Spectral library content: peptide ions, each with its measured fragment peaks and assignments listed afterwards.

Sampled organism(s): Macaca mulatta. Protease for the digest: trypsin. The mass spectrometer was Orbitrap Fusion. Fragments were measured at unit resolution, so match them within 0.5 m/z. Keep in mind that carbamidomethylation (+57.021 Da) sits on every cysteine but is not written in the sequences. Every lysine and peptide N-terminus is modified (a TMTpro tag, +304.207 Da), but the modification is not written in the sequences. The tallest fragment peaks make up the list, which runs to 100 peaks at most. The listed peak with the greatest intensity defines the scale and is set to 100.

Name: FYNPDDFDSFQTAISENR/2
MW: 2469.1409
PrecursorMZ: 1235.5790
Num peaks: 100
452.23 10 b1
505.16 6 y4
615.30 7 b2
689.32 5 y6
729.34 25 b3
730.30 10 b3 isotope
858.41 7
858.83 6
859.34 8
918.32 5 y8
941.39 23 b5
942.45 8 b5 isotope
976.63 7
1040.44 5
1055.05 6
1056.45 30 b6
1057.37 5 b6 isotope
1065.47 5 y9
1113.43 6
1122.72 5
1135.55 5 y10-17
1146.62 7
1147.15 10
1147.71 7
1152.57 40 y10
1153.55 23 y10 isotope
1154.05 66
1154.58 100
1155.12 73
1155.71 35
1156.24 8
1156.66 8
1170.17 4
1177.75 6
1178.39 5
1185.83 4
1186.45 7 b7-17
1195.56 6
1196.98 4
1203.15 20
1203.61 22 b7
1204.12 7
1204.63 5
1205.74 6
1206.62 5
1208.86 4
1210.79 4
1217.60 7
1220.23 5
1262.60 6
1266.00 7
1267.31 25
1268.54 6
1273.30 4
1274.03 6
1275.63 7
1276.10 5
1276.66 5
1288.51 8
1288.99 6
1289.46 8
1290.08 5
1292.00 5
1301.59 5 b8-17
1302.58 6
1303.06 6
1307.63 9
1308.11 6
1315.34 9
1315.98 28
1316.57 22
1317.06 11
1317.52 21
1318.52 42 b8
1318.99 5
1319.55 8
1337.64 6
1356.11 12
1356.65 9
1357.04 8
1357.53 13
1358.63 4
1395.64 16
1396.63 13
1397.63 15 y12-17
1398.62 7 y12-17 isotope
1414.57 32 y12
1415.54 20 y12 isotope
1416.40 4
1466.61 5
1467.25 6
1529.59 30 y13
1530.60 17 y13 isotope
1723.78 5 y15-18
1741.62 34 y15
1742.58 15 y15 isotope
1852.84 5 b13
1855.70 9 y16
1856.70 5 y16 isotope
1965.94 10 b14
Reliability: confident

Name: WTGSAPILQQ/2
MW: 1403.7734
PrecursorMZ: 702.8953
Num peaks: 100
242.04 2
257.07 2 y2-18
275.15 4 y2
388.25 9 y3
388.90 2
447.29 2
447.84 2
451.36 3
452.28 11
452.71 4
491.25 11 b1
509.27 11
548.37 2
549.59 3
551.79 2
565.33 2
565.82 47
566.31 10
569.27 2
581.31 6 y5-17
589.33 5
597.97 2
598.34 86 y5
599.28 14 y5 isotope
599.73 2
605.95 3
607.16 4
608.28 2
620.77 4
629.25 2
629.83 17
630.30 7
649.21 2
655.20 2
657.18 2
659.40 2
667.34 2
668.19 2
669.38 6 y6
670.35 3 y6 isotope
674.39 3
675.55 4
675.99 2
676.47 4
677.49 5
678.24 2
679.40 2
682.03 3
684.42 2
684.83 4
685.22 2
686.36 2
687.87 10
689.30 4
690.70 2
691.41 3
692.16 2
693.33 4
693.88 7
694.38 6
695.91 2
696.84 2
715.32 2
722.43 2
732.36 2
736.41 5 b4
737.24 3 b4 isotope
752.42 2
756.41 2
761.49 3
777.07 2
789.41 3 b5-18
806.04 3
806.52 4
807.40 100 b5
808.42 21 b5 isotope
813.40 4 y8
827.84 4
829.81 2
850.58 2
853.35 2
897.59 2
898.84 2
914.47 12 y9
915.57 3 y9 isotope
972.48 3
973.93 2
974.45 3
976.56 3
1016.58 3
1017.54 45 b7
1018.39 7 b7 isotope
1018.80 4
1112.58 2 b8-18
1130.11 2
1130.62 51 b8
1131.19 2
1131.64 15
1258.71 32 b9
1259.67 7 b9 isotope
Reliability: confident